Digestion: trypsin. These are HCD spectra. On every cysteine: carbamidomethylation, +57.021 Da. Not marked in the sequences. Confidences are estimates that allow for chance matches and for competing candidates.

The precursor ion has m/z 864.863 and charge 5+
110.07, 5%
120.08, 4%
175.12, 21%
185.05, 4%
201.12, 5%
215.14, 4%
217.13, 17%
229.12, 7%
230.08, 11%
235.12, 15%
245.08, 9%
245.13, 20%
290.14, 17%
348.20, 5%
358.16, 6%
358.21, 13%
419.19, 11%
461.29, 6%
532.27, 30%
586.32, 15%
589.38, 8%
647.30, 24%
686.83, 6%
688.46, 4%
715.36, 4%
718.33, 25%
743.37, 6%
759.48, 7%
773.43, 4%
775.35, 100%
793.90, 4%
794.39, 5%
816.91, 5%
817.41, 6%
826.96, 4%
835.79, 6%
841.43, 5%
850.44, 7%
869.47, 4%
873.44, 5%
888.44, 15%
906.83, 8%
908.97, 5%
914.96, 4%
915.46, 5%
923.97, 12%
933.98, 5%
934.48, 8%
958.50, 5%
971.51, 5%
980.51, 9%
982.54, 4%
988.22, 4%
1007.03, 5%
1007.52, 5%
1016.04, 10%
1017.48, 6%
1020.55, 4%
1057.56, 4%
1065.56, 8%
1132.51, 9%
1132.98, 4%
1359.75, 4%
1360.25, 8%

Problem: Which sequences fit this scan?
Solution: LTPHNKETVQHSDVLFLAVKPHIIPFILDEIGADIEDR
Assignment confidence: 99%

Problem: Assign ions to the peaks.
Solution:
- y1+, 175.12
- y2+, 290.14
- y3+, 419.19
- y4+, 532.27
- y5+, 647.30
- y6+, 718.33
- y7+, 775.35
- y8+, 888.44
- y9+, 1017.48
- y10+, 1132.51
- b2+, 215.14
- b9+, 1020.55
- b14++, 793.90
- b15++, 850.44
- b16++, 923.97
- b17++, 980.51
- b18++, 1016.04
- b19++, 1065.56
- b24++, 1359.75
- b24+++, 906.83
- b15-H2O++, 841.43
- b16-H2O++, 914.96
- b16-NH3++, 915.46
- b17-H2O++, 971.51
- b18-H2O++, 1007.03
- b18-NH3++, 1007.52
- int(TV), 201.12
- int(PF-CO), 217.13
- int(LD), 229.12
- int(PH), 235.12
- int(DE), 245.08
- int(PF), 245.13
- int(PHI), 348.20
- int(LDE), 358.16
- int(IPF), 358.21
- int(PHII), 461.29
- int(PFILD), 586.32
- int(PFILDE), 715.36
- imm H, 110.07
- imm F, 120.08
- b14++ isotope, 794.39
- b24++ isotope, 1360.25

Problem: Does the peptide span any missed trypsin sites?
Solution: 1; cleavage was missed after K6.

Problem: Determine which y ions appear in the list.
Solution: y1, y2, y3, y4, y5, y6, y7, y8, y9 and y10.

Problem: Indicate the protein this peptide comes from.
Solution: Pyrroline-5-carboxylate reductase 1, mitochondrial (PYCR1, P32322), residues 52 to 89.